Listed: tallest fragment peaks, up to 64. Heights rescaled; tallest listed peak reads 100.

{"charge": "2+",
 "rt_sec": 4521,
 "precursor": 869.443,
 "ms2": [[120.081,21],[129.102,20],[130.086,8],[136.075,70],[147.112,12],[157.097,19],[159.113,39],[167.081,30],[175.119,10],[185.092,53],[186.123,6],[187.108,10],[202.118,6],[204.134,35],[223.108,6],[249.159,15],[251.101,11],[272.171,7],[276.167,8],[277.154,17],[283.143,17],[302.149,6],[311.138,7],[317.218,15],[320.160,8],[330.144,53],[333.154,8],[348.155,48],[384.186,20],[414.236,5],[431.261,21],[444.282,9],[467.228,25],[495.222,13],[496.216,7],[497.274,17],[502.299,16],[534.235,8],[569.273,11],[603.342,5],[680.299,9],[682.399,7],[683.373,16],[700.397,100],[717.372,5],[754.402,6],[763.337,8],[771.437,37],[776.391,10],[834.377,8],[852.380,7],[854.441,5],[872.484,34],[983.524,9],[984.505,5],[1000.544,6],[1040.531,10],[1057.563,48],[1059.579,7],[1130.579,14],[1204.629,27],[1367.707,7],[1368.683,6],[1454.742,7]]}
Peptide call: SVPSYFGQTAPTANLGK - 99%
Calculated monoisotopic mass: 1736.8733 Da; Backbone bonds with an ion: 14 of 16; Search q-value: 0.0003; Precursor neutral mass: 1736.871 Da; Residues the ladder does not order: S1-V2, P3-S4
Assigned peaks: 120.08 imm F, 129.10 y1-H2O+, 130.09 y1-NH3+, 136.08 imm Y, 147.11 y1+, 157.10 internal PS-CO, 159.11 a2+, 167.08 internal PS-H2O, 185.09 internal PS, 186.12 y2-H2O+, 187.11 b2+, 204.13 y2+, 223.11 internal SY-CO, 251.10 internal SY, 283.14 internal YF-CO, 311.14 internal YF, 317.22 y3+, 330.14 internal PSY-H2O, 333.15 internal FGQ, 348.16 internal PSY, 384.19 internal PTAN, 414.24 y4-NH3+, 431.26 y4+, 495.22 internal PSYF, 496.22 internal YFGQ, 497.27 internal PTANL, 502.30 y5+, 603.34 y6+, 680.30 internal PSYFGQ, 683.37 y7-NH3+, 700.40 y7+, 754.40 y8-NH3+, 771.44 y8+, 776.39 y15++, 872.48 y9+, 983.52 y10-NH3+, 1000.54 y10+, 1040.53 y11-NH3+, 1057.56 y11+, 1204.63 y12+, 1367.71 y13+

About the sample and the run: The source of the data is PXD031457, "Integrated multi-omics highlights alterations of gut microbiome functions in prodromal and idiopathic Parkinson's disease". The sample: organism: human gut metagenome; material: feces. The enzyme used for digestion was trypsin. Recorded on Q Exactive HF.